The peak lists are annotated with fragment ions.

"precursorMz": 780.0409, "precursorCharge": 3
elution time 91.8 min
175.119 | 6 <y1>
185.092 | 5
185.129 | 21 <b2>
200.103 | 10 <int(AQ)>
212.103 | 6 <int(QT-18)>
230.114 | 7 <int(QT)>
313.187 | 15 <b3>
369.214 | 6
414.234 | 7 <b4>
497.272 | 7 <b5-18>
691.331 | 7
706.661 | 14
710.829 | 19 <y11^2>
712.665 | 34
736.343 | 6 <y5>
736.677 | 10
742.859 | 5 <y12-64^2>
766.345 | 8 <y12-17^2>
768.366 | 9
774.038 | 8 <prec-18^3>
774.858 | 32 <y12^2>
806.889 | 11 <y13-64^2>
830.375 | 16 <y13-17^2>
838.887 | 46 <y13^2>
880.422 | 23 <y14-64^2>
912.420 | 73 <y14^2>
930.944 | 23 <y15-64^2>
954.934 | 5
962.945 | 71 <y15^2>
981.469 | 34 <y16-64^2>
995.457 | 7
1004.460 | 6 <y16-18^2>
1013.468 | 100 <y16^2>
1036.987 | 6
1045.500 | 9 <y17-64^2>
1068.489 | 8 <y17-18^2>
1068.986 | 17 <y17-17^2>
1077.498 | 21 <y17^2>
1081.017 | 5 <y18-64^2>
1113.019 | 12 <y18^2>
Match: LAQTTFQQNQAEIEEM[Oxidation]RER [0.99]
Calculated monoisotopic mass: 2337.1019 Da
Intensity explained: 86%
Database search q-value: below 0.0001
Stretches of unproven order: N9-E14, E15-E18

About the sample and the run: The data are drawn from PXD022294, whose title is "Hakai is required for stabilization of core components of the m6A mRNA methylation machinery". The sample originates from Drosophila melanogaster. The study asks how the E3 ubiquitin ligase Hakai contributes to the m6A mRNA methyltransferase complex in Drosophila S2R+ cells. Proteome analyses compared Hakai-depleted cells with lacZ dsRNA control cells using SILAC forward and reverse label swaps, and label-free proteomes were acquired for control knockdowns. Sample details: strain: S2R+; material: cells; genotype: control knockdown (lacZ dsRNA). Protease used: trypsin. Acquisition details: instrument Q Exactive Plus, fragmentation HCD.